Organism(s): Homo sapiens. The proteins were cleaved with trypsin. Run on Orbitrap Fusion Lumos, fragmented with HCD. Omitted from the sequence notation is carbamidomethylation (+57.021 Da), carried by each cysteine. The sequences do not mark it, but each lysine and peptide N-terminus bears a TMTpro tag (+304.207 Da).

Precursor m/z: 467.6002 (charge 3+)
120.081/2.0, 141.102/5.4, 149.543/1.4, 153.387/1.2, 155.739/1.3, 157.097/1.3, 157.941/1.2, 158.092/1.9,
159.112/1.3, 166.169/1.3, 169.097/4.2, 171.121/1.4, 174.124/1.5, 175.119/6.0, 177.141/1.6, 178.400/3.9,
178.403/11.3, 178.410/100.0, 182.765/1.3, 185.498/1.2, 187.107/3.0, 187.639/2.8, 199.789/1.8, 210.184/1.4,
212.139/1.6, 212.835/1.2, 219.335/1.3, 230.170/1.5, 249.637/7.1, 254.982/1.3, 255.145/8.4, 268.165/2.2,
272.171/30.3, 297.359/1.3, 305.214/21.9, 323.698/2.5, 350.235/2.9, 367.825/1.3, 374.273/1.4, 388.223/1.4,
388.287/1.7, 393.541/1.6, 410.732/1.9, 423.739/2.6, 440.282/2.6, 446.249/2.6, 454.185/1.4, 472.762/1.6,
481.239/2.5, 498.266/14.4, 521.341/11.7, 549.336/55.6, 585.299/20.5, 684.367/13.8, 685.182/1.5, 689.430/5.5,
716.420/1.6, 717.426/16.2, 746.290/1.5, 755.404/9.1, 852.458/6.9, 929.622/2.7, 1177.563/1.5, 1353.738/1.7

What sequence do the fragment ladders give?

The precursor, m/z 467.6002 with charge state 3+, has neutral mass 1399.779 Da.

y series, reading in from the C-terminus, initial value water plus a proton (19.018):
y1 175.119: +156.101 = R
y2 272.171: +97.052 = P
y4 498.266: +226.095 = maybe E + P; order not shown
y5 585.299: +87.033 = S
y6 684.367: +99.068 = V
y7 755.404: +71.037 = A
y8 852.458: +97.054 = P
What is left from the last y ion to MH+: 548.33 = maybe F + P, or L/I + M, after taking off the terminal +304.21; order not shown

b series, read from the N-terminus, beginning at a proton (1.007):
b2 549.336: +548.329 = maybe F + P, or L/I + M, after taking off the terminal +304.21; order not shown
b4 717.426: +168.090 = maybe A + P; order not shown

So far the sequence reads [548.329 Da]PAVS[226.095 Da]PR, with masses in place of the unread parts.

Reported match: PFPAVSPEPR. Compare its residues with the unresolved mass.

- [TMTpro]-PF: calculated 548.328, observed 548.329
- PE: calculated 226.095, observed 226.095
Whole peptide: calculated 1399.778 Da, measured 1399.779.

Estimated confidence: confident
Marked peaks: 549.336 = b2 | 272.171 = y2 | 305.214 = tag ion | 585.299 = y5 | 717.426 = b4 | 498.266 = y4 | 684.367 = y6 | 521.341 = a2 | 755.404 = y7 | 255.145 = y2-NH3 | 249.637 = y4²⁺ | 852.458 = y8 | 175.119 = y1 | 689.430 = a4 | 141.102 = internal PA-CO | 169.097 = internal PA | 187.107 = internal VS | 481.239 = y4-NH3 | 268.165 = internal PAV | 120.081 = F immonium | 158.092 = y1-NH3 | 374.273 = a1 | 159.112 = internal VS-CO